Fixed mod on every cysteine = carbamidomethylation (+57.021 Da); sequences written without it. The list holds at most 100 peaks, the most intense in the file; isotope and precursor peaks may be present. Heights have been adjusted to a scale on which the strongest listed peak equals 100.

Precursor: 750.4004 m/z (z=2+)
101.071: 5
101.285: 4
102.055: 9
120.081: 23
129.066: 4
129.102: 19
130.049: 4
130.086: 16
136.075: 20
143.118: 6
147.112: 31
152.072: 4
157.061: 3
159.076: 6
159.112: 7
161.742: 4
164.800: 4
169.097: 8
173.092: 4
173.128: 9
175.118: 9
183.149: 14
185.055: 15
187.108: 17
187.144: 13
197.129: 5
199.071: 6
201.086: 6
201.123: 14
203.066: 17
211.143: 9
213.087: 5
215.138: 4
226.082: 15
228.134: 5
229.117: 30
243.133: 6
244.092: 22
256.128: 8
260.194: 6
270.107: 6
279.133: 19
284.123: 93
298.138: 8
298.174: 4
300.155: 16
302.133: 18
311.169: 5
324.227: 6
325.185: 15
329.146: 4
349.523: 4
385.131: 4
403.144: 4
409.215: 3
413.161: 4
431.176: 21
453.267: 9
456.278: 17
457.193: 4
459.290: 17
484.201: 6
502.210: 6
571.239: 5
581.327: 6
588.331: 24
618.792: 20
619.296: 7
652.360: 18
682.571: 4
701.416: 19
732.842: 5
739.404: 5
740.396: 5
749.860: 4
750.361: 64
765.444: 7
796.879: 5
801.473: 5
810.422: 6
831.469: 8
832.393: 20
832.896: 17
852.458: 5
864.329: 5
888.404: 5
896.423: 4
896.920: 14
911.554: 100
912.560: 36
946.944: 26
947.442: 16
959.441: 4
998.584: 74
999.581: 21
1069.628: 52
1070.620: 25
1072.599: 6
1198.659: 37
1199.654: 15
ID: DSVEASPLIEQAIK
Confidence: firm
Formula: C65H110N16O24; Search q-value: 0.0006; Protein match: Endoplasmin homolog (grp94, Q9NKX1); Location: 527-540; Taxon: Dictyostelium discoideum
Peak assignments:
147.11,y1
260.19,y2
459.29,y4
588.33,y5
701.42,y6
911.55,y8
456.28,y8(2+)
998.58,y9
1069.63,y10
1198.66,y11
203.07,b2
302.13,b3
431.18,b4
502.21,b5
129.10,y1-H2O
130.09,y1-NH3
185.06,b2-H2O
284.12,b3-H2O
413.16,b4-H2O
484.20,b5-H2O
571.24,b6-H2O
159.08,internal AS
159.11,internal SV-CO
169.10,internal SV-H2O
173.09,internal EA-CO
183.15,internal PL-CO
187.11,internal SV
201.09,internal EA
201.12,internal VE-CO
211.14,internal PL
215.14,internal IE-CO
229.12,internal VE
243.13,internal IE
256.13,internal ASP
298.17,internal SPL
300.16,internal VEA
324.23,internal PLI
329.15,internal EQA
453.27,internal PLIE
581.33,internal PLIEQ
652.36,internal PLIEQA
101.07,Imm-Q
102.06,Imm-E
912.56,y8 iso1
999.58,y9 iso1
1199.65,y11 iso1

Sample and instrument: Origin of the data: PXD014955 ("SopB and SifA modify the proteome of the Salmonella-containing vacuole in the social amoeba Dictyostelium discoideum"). Organisms in this study: Dictyostelium discoideum and Salmonella enterica subsp. enterica serovar Typhimurium str. 14028S. Sample conditions: fraction: gel slice 4. Digested with trypsin. The instrument was Q Exactive, and the fragmentation method was HCD.